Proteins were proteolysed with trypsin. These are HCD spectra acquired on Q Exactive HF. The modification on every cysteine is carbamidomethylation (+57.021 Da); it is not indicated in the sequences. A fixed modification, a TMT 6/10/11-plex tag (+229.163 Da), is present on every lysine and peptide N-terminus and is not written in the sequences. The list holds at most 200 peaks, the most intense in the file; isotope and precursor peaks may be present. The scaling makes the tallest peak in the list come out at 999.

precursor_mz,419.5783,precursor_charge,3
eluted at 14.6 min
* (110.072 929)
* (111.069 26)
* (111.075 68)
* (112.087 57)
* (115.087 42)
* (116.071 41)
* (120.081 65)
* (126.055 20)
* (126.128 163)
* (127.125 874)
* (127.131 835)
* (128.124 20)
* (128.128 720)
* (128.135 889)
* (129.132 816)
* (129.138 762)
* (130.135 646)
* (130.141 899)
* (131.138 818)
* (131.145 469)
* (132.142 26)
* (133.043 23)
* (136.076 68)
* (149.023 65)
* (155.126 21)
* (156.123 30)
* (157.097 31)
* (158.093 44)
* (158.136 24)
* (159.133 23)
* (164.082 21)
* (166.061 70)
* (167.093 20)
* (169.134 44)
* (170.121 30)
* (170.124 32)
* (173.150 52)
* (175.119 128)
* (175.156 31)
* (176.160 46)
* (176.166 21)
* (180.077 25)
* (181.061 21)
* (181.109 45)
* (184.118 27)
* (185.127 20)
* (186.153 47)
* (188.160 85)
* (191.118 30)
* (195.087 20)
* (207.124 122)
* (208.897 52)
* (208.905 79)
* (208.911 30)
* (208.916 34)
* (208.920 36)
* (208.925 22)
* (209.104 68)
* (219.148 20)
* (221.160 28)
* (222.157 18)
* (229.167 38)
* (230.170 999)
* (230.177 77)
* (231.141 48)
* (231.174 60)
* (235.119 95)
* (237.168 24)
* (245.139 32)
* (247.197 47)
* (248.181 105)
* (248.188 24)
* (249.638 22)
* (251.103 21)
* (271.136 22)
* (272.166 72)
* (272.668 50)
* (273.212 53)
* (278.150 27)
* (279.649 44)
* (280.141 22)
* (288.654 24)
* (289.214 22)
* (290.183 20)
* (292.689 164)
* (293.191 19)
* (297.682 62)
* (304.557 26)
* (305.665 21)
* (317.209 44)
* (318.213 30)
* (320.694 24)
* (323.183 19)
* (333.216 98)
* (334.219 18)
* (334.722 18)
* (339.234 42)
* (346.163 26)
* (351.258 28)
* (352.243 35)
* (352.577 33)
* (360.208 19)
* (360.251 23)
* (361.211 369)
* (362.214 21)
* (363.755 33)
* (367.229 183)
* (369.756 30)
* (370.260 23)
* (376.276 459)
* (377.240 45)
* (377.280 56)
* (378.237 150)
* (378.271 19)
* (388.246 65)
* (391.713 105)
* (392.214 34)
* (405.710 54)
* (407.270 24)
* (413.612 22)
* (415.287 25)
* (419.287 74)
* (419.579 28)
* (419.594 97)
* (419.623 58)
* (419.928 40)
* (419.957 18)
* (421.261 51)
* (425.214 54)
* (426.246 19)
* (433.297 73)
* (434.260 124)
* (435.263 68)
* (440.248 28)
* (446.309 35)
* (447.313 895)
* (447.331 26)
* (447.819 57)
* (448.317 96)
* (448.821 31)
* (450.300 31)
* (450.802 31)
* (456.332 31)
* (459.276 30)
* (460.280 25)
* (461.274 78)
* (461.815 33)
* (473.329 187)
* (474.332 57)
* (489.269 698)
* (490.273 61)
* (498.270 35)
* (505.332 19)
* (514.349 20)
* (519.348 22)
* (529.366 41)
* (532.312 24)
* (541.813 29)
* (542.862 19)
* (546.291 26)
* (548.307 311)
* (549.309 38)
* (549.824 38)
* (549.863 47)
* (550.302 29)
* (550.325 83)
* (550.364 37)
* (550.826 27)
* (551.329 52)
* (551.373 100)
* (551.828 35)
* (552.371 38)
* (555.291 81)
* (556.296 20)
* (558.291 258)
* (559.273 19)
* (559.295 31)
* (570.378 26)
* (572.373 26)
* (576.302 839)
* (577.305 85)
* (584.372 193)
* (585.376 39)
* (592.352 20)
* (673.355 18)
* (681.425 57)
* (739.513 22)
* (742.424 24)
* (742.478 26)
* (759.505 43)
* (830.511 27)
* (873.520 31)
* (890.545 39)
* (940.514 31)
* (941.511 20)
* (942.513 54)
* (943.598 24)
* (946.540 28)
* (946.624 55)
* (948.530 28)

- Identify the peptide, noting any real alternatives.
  {"MQSPHAK": 0.99}

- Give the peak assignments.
  110.07: immonium H, 111.08: immonium H isotope, 126.13: tag reporter, 127.13: tag reporter, 127.13: tag reporter, 128.12: tag reporter, 128.13: tag reporter, 128.14: tag reporter, 129.13: tag reporter, 129.14: tag reporter, 130.14: tag reporter, 130.14: tag reporter, 131.14: tag reporter, 131.15: tag reporter, 132.14: tag reporter isotope, 181.11: int(HA-CO), 207.12: int(PH-CO), 209.10: int(HA), 230.17: tag ion, 231.17: tag ion isotope, 235.12: int(PH), 292.69: y3++, 293.19: y3++ isotope, 333.22: a1+, 334.22: a1+ isotope, 361.21: b1+, 362.21: b1+ isotope, 376.28: y1+, 377.28: y1+ isotope, 405.71: b5++, 419.58: precursor+++, 440.25: y6-NH3++, 447.31: y2+, 448.32: y2+ isotope, 461.27: a2+, 489.27: b2+, 490.27: b2+ isotope, 548.31: a3+, 549.31: a3+ isotope, 558.29: b3-H2O+, 559.27: b3-NH3+, 559.30: b3-H2O+ isotope, 576.30: b3+, 577.31: b3+ isotope, 584.37: y3+, 585.38: y3+ isotope, 673.36: b4+, 681.43: y4+

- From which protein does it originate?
  Sphingomyelin phosphodiesterase 4 (SMPD4, Q9NXE4), residues 321 to 327.